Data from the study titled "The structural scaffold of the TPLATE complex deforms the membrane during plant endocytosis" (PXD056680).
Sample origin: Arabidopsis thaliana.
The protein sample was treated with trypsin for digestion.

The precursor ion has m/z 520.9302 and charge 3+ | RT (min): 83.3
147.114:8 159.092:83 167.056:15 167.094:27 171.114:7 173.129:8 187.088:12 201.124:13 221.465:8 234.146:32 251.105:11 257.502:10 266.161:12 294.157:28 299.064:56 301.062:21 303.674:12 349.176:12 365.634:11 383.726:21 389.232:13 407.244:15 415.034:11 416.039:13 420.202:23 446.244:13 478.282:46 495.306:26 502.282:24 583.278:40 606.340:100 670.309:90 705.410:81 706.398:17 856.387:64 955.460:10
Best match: [Carbamidomethyl]-HVLAQVWSYADSK (prob. 0.45); or H[Carbamidomethyl]VLAQVWSYADSK (prob. 0.30)
The peaks do not settle the modification site.
Explained peaks for the first candidate: 606.340 -> b5 | 670.309 -> y6 | 159.092 -> W immonium | 705.410 -> b6 | 856.387 -> y7 | 478.282 -> b4 | 583.278 -> y5 | 234.146 -> y2 | 294.157 -> b2 | 167.094 -> a1 | 407.244 -> b3 | 446.244 -> b7++ | 389.232 -> b3-H2O | 266.161 -> a2 | 349.176 -> y3 | 303.674 -> b5++ | 251.105 -> internal SY | 955.460 -> y8 | 147.114 -> y1